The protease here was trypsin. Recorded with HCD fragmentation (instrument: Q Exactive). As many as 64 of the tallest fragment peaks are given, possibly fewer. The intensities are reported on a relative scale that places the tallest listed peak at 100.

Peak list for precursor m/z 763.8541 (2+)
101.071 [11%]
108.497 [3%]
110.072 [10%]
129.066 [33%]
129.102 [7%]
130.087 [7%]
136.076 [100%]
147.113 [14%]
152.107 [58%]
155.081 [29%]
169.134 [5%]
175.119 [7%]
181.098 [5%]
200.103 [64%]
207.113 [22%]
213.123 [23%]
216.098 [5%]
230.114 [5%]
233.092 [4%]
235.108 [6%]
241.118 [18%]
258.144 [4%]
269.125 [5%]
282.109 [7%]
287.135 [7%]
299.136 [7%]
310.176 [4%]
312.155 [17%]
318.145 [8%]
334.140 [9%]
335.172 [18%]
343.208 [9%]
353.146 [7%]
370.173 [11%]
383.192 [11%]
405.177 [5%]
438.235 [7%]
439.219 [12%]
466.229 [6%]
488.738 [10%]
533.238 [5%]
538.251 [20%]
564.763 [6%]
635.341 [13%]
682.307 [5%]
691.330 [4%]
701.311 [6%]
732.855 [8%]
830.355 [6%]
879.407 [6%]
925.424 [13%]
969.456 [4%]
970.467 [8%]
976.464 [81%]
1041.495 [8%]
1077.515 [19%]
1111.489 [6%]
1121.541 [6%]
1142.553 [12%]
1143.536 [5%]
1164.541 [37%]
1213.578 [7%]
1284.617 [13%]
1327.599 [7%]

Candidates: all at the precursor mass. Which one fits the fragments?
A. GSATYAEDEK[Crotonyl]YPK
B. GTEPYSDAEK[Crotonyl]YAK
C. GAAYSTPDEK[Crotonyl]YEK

Answer: C

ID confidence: firm
Fragment matches: a_2 (101.071), b_2 (129.066), y_1-H2O (129.102), y_1-NH3 (130.087), imm Y (136.076), y_1 (147.113), b_3 (200.103), int. AY-CO (207.113), int. AY (235.108), y_2-H2O (258.144), y_3 (439.219), y_7^2 (488.738), b_6-H2O (533.238), int. PDEK[Crotonyl] (538.251), y_4 (635.341), int. PDEK[Crotonyl]Y (701.311), int. PDEK[Crotonyl]YE (830.355), y_6 (879.407), y_7 (976.464), y_8 (1077.515), y_9 (1164.541), y_10 (1327.599)